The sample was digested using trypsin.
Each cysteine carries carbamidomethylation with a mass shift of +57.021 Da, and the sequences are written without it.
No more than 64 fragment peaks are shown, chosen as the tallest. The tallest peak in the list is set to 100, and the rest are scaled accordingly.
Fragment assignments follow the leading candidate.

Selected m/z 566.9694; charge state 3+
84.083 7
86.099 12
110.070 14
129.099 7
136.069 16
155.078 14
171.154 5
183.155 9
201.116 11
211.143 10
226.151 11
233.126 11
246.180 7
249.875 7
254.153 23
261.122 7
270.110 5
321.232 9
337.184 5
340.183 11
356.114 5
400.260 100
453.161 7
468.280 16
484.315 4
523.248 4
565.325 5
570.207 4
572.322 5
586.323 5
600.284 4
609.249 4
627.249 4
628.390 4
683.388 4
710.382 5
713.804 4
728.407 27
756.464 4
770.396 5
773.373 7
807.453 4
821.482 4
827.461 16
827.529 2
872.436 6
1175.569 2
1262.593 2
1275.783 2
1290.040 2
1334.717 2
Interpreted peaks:
84.083 → K-NH3 immonium
86.099 → L/I immonium
129.099 → y1-H2O
155.078 → internal PG
211.143 → internal PL
226.151 → b2
233.126 → internal PY-CO
246.180 → y2
254.153 → internal PGV
261.122 → internal PY
270.110 → internal DPG
321.232 → b3-H2O
340.183 → internal PLE
400.260 → y4
468.280 → b4
565.325 → b5
710.382 → b6-H2O
728.407 → b6
773.373 → y7
827.461 → b7
872.436 → y8
Candidate: KPLEPYVVEEDPGVK
Estimated probability: 0.99
Next best: none in contention
Mods: none
Elemental formula: C78H123N17O25
Calculated mass: 1697.8876 Da
Matched intensity: 68%
Bond coverage: 8 of 14
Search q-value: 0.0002